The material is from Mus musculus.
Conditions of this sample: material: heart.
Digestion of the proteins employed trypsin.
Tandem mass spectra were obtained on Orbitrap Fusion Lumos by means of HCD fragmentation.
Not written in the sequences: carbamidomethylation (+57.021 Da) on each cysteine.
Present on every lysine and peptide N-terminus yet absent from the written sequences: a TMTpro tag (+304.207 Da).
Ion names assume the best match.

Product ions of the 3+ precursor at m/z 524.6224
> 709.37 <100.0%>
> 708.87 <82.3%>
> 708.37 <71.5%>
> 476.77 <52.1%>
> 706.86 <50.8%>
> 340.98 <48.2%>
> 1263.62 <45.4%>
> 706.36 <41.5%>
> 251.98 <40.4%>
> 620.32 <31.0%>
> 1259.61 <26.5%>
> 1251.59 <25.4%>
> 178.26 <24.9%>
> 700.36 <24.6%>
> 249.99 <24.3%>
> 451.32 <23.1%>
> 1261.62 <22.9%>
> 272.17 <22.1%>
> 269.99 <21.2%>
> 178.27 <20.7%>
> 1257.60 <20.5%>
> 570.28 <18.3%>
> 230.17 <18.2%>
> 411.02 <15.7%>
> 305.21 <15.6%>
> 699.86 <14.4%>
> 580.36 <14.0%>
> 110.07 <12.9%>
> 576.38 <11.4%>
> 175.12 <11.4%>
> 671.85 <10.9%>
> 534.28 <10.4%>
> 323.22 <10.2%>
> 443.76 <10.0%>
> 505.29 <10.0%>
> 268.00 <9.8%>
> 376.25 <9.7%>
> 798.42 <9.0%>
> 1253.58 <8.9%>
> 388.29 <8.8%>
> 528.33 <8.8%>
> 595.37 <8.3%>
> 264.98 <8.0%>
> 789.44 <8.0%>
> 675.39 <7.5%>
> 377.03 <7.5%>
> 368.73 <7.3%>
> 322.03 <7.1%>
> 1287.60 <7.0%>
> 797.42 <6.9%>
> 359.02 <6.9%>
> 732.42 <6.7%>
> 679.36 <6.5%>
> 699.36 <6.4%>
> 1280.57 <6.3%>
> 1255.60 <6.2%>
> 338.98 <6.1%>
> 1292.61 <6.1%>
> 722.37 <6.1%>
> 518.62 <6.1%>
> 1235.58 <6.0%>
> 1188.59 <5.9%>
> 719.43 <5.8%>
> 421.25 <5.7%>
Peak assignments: y1 451.32; y2 580.36; y3++ 368.73; y5++ 476.77; y6++ 534.28; b1 376.25; b2 505.29; b3 620.32; y3-NH3 719.43; precursor-H2O+++ 518.62; whole tag 305.21
Proposed sequence: AEDSEREK
Est. probability: 90%
Modified residues: only the fixed ones | Elemental formula: C53[13C]14H112N14[15N]4O24 | Calculated monoisotopic mass: 1570.8448 Da | Precursor mass error: +0.4 ppm | Share of listed intensity explained: 15% | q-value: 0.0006 | Protein: Mitochondrial potassium channel (Ccdc51, Q3URS9) | Protein positions: 168-175 | Neutral mass: 1570.845 Da | Order not fixed by the main ion series: S4-E5